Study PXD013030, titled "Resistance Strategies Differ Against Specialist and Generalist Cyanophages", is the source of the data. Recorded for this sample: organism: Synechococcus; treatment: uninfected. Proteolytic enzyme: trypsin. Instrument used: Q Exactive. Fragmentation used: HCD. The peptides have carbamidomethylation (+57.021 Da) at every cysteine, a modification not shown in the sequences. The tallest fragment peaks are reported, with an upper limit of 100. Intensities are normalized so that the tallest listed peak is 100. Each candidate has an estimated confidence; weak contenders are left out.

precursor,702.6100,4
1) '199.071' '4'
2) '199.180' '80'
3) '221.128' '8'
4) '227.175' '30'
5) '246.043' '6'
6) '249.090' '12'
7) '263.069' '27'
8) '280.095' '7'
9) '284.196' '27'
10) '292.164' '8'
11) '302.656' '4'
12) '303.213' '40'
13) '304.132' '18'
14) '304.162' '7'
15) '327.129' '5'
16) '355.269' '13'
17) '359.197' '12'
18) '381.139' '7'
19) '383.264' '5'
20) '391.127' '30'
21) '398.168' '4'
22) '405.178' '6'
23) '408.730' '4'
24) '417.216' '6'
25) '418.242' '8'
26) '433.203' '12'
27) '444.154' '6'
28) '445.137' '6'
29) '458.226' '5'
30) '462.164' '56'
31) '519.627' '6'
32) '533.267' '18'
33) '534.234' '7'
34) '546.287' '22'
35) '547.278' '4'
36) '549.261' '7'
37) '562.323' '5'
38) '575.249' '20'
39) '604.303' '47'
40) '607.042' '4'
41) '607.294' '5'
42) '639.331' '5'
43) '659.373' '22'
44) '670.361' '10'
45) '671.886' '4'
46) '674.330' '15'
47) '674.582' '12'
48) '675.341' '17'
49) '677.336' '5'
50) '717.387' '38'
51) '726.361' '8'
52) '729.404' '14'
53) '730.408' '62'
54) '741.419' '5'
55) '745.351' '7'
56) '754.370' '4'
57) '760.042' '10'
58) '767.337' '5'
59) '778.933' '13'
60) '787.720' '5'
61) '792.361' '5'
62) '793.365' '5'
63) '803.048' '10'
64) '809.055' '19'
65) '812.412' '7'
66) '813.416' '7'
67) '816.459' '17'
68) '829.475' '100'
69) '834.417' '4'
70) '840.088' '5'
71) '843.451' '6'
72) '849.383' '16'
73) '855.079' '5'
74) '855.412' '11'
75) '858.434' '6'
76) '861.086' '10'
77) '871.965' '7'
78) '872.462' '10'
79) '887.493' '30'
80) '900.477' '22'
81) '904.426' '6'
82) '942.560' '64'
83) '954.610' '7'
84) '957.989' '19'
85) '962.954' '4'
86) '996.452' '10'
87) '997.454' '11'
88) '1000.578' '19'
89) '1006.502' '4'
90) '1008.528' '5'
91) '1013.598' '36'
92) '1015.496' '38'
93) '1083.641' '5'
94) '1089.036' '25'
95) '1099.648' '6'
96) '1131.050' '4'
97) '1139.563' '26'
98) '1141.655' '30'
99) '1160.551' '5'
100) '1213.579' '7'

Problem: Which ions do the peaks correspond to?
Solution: y2 +KR (303.213) | y3 +D (418.242) | y4 +D (533.267) | y5 +A (604.303) | y5²⁺ (302.656) | y6 +L (717.387) | y6²⁺ (359.197) | y7 +V (816.459) | y7²⁺ (408.730) | y8 +A (887.493) | y9 +I (1000.578) | y10 +V (1099.648) | y12²⁺ +DK (671.886) | y13²⁺ +D (729.404) | y14²⁺ +V (778.933) | y14³⁺ (519.627) | y15²⁺ +E (843.451) | y16²⁺ +G (871.965) | y17²⁺ +G (900.477) | y18²⁺ +D (957.989) | y19²⁺ +D (1015.496) | y19³⁺ (677.336) | y20²⁺ +F (1089.036) | y20³⁺ (726.361) | y21²⁺ +T (1139.563) | y21³⁺ (760.042) | y22³⁺ +M(+15.99) (809.055) | y24³⁺ +GV (861.086) | b2 +II (227.175) | b3 +G (284.196) | b4 +V (383.264) | b17²⁺ (904.426) | y19-H2O²⁺ (1006.502) | y21-NH3²⁺ (1131.050) | a2 (199.180) | a4 (355.269) | int. M(+15.99)T (249.090) | int. GVM(+15.99) (304.132) | int. GVM(+15.99)T (405.178) | int. IGVM(+15.99) (417.216) | int. VDDK (458.226) | y16²⁺+i (872.462)

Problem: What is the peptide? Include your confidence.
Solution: IIGVM(+15.99)TFDDGGEVDDKVIAVLADDKR
Estimated probability: 99%
Probable co-eluting peptide: DM(+15.99)QAIVALLEER, charge 2, m/z 702.36; its peaks: b2 (263.069) | y2 (304.162) | b3 (391.127) | y3 (433.203) | b4 (462.164) | y4 (546.287) | b5 (575.249) | y5 (659.373) | y6 (730.408) | b7 (745.351) | y7 (829.475) | b8 (858.434) | y8 (942.560) | y9 (1013.598) | y10 (1141.655)